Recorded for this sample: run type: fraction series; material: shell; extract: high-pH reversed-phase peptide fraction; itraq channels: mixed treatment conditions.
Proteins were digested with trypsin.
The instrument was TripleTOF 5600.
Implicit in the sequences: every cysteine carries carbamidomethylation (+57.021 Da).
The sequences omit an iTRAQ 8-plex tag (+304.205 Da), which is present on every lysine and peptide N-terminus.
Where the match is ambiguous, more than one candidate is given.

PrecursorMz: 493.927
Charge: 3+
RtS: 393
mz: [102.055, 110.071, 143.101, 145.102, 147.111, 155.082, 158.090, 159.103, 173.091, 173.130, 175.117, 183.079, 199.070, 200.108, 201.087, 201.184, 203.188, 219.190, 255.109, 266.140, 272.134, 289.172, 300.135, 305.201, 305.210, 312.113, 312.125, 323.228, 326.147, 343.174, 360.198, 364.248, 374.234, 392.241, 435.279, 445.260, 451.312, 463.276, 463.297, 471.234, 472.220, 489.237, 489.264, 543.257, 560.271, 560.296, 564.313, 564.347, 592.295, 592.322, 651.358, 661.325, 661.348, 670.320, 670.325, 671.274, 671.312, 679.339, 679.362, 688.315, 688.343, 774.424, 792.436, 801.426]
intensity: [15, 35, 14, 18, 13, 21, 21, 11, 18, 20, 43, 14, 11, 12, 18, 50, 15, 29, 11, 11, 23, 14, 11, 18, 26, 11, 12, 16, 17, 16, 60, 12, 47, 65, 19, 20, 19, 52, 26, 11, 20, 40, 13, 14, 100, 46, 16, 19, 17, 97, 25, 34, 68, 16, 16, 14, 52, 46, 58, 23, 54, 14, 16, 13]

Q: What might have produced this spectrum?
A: SAESLQAEANR 0.99

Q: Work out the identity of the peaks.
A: {"imm E": 102.055, "y1-NH3": 158.090, "int AE-CO": 173.091, "y1": 175.117, "int AE": 201.087, "y2-NH3": 272.134, "intact tag": 305.210, "y3-NH3": 343.174, "y3": 360.198, "a1": 364.248, "b1": 392.241, "a2": 435.279, "b2-H2O": 445.260, "b2": 463.276, "y4-H2O": 471.234, "y4-NH3": 472.220, "y4": 489.237, "y5-NH3": 543.257, "y5": 560.271, "b3": 592.322, "a4": 651.358, "b4-H2O": 661.348, "y6-H2O": 670.325, "y6-NH3": 671.312, "b4": 679.362, "y6": 688.343, "b5-H2O": 774.424, "b5": 792.436, "y7": 801.426}

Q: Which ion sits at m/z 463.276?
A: The ion b2 gives the peak at m/z 463.276; it corresponds to the first 2 residues (SA), charge 1+.

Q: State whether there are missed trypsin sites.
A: No.